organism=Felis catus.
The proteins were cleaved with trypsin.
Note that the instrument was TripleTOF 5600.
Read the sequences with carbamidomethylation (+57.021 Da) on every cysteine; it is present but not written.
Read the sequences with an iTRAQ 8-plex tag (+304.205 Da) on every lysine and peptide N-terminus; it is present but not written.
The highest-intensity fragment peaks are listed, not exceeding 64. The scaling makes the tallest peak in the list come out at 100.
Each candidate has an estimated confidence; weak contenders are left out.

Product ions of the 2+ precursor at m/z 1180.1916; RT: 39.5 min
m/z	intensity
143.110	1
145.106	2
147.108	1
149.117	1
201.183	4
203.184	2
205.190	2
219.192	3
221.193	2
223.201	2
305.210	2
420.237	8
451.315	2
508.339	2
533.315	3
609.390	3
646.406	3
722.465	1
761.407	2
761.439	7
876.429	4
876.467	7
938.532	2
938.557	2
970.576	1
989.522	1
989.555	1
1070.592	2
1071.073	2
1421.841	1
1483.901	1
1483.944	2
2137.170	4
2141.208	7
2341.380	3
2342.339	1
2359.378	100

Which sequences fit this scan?
DLLDDLKSELTGK
How sure: very strong

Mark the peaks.
precursor 2359.38 | b1 420.24 | b5 876.47 | b4 761.44 | b2 533.32 | y3 609.39 | b3 646.41 | cleaved tag 305.21 | y8 1483.94 | y2 508.34 | y6 938.56 | y1 451.32 | y12++ 970.58 | y4 722.47 | b6 989.56 | b7 1421.84